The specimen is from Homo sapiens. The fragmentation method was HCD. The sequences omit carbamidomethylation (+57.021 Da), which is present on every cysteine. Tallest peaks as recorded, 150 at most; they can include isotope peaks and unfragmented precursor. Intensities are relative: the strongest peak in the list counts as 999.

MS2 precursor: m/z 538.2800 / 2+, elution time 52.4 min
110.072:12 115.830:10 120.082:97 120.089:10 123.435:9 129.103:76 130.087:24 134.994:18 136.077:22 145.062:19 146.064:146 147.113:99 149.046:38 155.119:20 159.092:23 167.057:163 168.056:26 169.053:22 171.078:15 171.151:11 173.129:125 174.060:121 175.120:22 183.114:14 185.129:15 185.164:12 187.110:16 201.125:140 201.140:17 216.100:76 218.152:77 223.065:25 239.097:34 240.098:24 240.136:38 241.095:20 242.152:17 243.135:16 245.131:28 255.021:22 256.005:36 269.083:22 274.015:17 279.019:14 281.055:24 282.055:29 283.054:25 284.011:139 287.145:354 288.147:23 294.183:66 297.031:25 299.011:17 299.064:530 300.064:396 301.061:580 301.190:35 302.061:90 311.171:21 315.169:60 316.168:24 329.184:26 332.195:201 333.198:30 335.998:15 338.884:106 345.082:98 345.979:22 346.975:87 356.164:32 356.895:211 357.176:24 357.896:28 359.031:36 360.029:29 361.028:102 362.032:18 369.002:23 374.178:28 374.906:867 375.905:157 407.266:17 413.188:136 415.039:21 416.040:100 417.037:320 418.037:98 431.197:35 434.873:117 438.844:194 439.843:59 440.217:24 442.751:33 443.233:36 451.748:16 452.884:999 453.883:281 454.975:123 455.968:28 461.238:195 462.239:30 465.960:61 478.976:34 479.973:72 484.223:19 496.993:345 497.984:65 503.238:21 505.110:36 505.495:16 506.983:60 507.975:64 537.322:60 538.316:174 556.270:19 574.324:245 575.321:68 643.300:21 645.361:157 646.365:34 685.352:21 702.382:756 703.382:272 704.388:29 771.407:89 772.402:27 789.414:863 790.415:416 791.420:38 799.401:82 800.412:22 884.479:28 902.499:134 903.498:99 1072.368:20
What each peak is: 147.11 [y(1) +K], 218.15 [y(2) +A], 332.20 [y(3) +N], 461.24 [y(4) +E], 574.32 [y(5) +L], 645.36 [y(6) +A], 702.38 [y(7) +G], 789.41 [y(8) +S], 902.50 [y(9) +L], 174.06 [b(1) +(+42.01)-M], 287.15 [b(2) +L], 374.18 [b(3) +S], 431.20 [b(4) +G], 129.10 [y(1)-18], 130.09 [y(1)-17], 201.13 [y(2)-17], 315.17 [y(3)-17], 685.35 [y(7)-17], 771.41 [y(8)-18], 442.75 [y(9)-18(2+)], 356.16 [b(3)-18], 413.19 [b(4)-18], 484.22 [b(5)-18], 146.06 [a(1)], 216.10 [int SGA], 242.15 [int GAL], 329.18 [int LSGA], 288.15 [b(2) isotope], 333.20 [y(3) isotope], 462.24 [y(4) isotope], 646.37 [y(6) isotope], 703.38 [y(7) isotope], 704.39 [y(7) 2nd isotope], 790.42 [y(8) isotope], 791.42 [y(8) 2nd isotope], 903.50 [y(9) isotope]
Interpretation: (+42.01)-MLSGALENAK, very high
Modified residues: acetylation on the N-terminus | Share of listed intensity explained: 37% | Protein: Centrosomal protein POC5 (POC5, Q8NA72) | Residues: 325-334 | Protein's organism: Homo sapiens | Neutral mass: 1074.545 Da | Order not shown by the fragments: none